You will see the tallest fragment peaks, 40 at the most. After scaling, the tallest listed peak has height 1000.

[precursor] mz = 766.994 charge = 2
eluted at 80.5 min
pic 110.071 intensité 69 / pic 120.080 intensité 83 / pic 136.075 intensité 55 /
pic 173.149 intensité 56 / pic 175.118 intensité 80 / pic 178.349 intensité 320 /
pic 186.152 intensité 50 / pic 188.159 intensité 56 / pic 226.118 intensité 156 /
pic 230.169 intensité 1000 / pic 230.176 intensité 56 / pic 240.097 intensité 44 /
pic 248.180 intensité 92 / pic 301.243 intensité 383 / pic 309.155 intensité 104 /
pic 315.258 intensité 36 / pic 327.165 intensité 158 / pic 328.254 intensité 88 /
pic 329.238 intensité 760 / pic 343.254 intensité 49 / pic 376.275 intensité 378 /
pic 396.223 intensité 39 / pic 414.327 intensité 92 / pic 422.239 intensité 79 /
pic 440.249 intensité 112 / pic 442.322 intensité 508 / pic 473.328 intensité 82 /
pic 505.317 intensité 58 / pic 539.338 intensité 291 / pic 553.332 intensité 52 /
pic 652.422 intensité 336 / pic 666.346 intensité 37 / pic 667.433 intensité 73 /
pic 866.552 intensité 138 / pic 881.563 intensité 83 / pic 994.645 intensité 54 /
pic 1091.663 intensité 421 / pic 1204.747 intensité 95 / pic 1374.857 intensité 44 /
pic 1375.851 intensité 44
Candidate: (+229.16)-VLPQTILYK(+229.16) [99%]
PTMs: a TMT 6/10/11-plex tag on the N-terminus and a TMT 6/10/11-plex tag on K9
Formula: C68[13C]8H127N13[15N]2O17
Theoretical neutral mass: 1531.9743 Da
Matched intensity: 78%
Cleavages seen: 6 of 8
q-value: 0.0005
Marked peaks: 136.075 (imm(Y)), 226.118 (int PQ), 230.169 (cleaved tag), 301.243 (a1), 309.155 (int PQT-H2O), 327.165 (int PQT), 329.238 (b1), 376.275 (y1), 414.327 (a2), 440.249 (int LPQT), 442.322 (b2), 539.338 (y2), 553.332 (int PQTIL), 652.422 (y3), 667.433 (b4), 866.552 (y5), 881.563 (b6), 994.645 (b7), 1091.663 (y7), 1204.747 (y8)

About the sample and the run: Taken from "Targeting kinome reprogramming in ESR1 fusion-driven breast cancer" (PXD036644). Organisms in this study: Homo sapiens and Mus musculus. Recorded for this sample: material: patient-derived xenograft tumor; clinical group: ER-positive breast cancer; fraction: 05. Proteolysis was carried out with trypsin. Spectra were recorded on LTQ Orbitrap using HCD fragmentation.